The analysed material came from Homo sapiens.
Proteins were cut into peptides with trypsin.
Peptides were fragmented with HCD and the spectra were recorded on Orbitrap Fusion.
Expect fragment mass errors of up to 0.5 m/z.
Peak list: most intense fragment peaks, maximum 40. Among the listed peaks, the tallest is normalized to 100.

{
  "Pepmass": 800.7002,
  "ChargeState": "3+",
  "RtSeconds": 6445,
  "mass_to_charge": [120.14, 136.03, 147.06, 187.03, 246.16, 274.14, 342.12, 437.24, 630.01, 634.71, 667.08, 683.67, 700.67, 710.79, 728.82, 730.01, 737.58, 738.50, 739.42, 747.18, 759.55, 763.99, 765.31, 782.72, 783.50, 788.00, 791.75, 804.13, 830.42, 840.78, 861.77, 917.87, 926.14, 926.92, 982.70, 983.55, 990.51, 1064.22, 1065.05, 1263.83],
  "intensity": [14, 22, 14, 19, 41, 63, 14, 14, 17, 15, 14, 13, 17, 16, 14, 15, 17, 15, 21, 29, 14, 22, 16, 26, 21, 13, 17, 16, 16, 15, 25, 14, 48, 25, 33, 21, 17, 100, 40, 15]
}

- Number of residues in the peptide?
  Its length is 19 residues.

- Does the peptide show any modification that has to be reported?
  Yes: carbamidomethylation on C12.

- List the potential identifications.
  SWYLEDNINKFC[+57.0215]ENPDEVK - 99%

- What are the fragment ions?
  F immonium: 120.14
Y immonium: 136.03
y1: 147.06
y2 or a2: 246.16
b2: 274.14
b3: 437.24
y12(2+): 747.18
y13(2+): 804.13
y7: 830.42
y14(2+): 861.77
y15(2+): 926.14
y16(2+): 982.70
y8: 990.51
y17(2+): 1064.22
b10: 1263.83

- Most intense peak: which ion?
  m/z 1064.22 is assigned as y17(2+), that is, the last 17 residues (YLEDNINKFCENPDEVK), charge 2+.